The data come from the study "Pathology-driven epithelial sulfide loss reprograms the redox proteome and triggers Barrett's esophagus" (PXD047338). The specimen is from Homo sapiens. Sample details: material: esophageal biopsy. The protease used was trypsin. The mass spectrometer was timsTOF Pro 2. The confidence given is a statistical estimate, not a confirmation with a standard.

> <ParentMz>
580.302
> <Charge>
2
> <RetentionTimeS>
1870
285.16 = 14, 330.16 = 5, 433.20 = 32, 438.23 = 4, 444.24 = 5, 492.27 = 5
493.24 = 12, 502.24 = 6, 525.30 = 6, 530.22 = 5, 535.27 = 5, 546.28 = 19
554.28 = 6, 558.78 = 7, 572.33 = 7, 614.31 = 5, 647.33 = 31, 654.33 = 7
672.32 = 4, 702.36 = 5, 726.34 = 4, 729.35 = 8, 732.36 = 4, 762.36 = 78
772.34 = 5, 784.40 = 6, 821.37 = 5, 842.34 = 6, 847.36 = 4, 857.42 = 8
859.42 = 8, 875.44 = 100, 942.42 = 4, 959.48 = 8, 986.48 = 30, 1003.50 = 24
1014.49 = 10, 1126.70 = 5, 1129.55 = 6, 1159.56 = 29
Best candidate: K(+27.99)QLDTLGNDK
Conf.: probable
Modifications: formylation on K1
Molecular formula: C48H82N14O19
Bonds covered: 6 of 9
From protein: Keratin, type II cytoskeletal 4 (KRT4, P19013)
Position in protein: 197-206
Taxon: Homo sapiens
Peak labels:
ion	m/z
y4	433.20
y5	546.28
y6	647.33
y7	762.36
y8	875.44
y8++	438.23
y9	1003.50
b2	285.16
b5	614.31
y9-NH3	986.48
y9-H2O++	493.24
internal LDT	330.16